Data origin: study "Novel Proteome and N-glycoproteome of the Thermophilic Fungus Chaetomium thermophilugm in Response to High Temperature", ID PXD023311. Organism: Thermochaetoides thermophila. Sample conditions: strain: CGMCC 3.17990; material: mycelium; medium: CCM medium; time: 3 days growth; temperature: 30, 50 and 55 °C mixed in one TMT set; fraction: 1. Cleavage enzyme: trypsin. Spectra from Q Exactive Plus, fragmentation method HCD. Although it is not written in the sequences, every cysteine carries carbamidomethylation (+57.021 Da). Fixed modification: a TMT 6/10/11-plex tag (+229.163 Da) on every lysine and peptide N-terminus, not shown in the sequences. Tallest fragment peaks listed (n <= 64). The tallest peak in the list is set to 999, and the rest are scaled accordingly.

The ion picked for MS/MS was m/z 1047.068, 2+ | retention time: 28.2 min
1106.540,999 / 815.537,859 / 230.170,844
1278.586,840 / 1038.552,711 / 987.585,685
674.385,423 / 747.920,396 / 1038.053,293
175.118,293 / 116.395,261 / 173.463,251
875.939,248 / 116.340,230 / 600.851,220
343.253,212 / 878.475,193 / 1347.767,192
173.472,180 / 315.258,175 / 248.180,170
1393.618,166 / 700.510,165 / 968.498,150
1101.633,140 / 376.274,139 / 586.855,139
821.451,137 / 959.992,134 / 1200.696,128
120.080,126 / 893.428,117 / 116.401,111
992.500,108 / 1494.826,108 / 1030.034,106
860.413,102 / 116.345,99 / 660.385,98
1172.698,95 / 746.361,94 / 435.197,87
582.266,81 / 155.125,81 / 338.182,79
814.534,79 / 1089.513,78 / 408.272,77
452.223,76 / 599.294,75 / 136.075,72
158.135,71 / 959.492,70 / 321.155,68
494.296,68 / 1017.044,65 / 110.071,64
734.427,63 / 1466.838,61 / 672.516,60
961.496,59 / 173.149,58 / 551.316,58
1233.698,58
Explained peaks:
y1 175.118
y2 338.182
y3 452.223
y4 599.294
y5 746.361
y6 893.428
y7 992.500
y8 1106.540
y10 1278.586
y11 1393.618
y12(2+) 875.939
b1 343.253
b2 700.510
b3 815.537
b5 987.585
b6 1101.633
b6(2+) 551.316
b7 1200.696
b7(2+) 600.851
b8 1347.767
b8(2+) 674.385
b9 1494.826
b9(2+) 747.920
b10(2+) 821.451
b11(2+) 878.475
y2-17 321.155
y3-17 435.197
y4-17 582.266
y8-17 1089.513
a1 315.258
a2 672.516
a7 1172.698
a9 1466.838
precursor-18(2+) 1038.053
precursor-17(2+) 1038.552
Imm-F 120.080
Imm-Y 136.075
tag ion 230.170
Proposed sequence: IKDGDNVFFFNYR (very likely)
PTMs: only the fixed ones
Chemical formula: C93[13C]8H147N21[15N]2O25
Matched intensity: 77%
Cleavages seen: 11 of 12
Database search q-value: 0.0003
Protein's organism: Chaetomium thermophilum
Observed mass: 2092.121 Da